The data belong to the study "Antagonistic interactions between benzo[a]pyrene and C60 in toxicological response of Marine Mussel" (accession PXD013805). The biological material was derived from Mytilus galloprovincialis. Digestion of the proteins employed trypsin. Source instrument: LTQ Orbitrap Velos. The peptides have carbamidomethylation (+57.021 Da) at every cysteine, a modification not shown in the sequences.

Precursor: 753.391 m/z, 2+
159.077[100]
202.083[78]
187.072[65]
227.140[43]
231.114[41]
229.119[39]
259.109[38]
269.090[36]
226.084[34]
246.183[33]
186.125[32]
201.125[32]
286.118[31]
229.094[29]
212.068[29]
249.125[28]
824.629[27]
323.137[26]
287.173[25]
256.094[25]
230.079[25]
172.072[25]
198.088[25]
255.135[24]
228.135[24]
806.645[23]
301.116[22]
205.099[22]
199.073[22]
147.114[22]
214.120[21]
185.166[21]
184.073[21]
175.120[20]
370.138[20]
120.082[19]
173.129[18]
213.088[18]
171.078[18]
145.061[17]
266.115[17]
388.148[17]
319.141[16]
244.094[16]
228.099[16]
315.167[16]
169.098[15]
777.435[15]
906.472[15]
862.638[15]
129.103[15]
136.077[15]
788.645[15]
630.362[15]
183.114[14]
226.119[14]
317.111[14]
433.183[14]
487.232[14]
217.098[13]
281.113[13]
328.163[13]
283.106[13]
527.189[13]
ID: DASGGLVEFGNNVVK (prob. 99%)
PTMs: none
Chemical formula: C65H104N18O23
Theoretical neutral mass: 1504.7522 Da
Share of listed intensity explained: 36%
Bond coverage: 7 of 14
Source protein: Integrin alpha 9 (MGAL_10B013679, A0A8B6HJY6)
Position in protein: 220-234
Protein's organism: Mytilus galloprovincialis
Observed mass: 1504.767 Da
Residues the ladder does not order: D1-A2, S3-G5, L6-V7, G10-V13
Labelled peaks: 147.114 (y1); 246.183 (y2); 630.362 (y6); 777.435 (y7); 906.472 (y8); 187.072 (b2); 388.148 (b5); 129.103 (y1-H2O); 256.094 (b3-H2O); 370.138 (b5-H2O); 159.077 (a2); 184.073 (int SGG-H2O); 202.083 (int SGG); 228.135 (int GGL); 286.118 (int GNN); 315.167 (int SGGL); 319.141 (int FGN); 328.163 (int NNV); 433.183 (int FGNN); 120.082 (immonium F)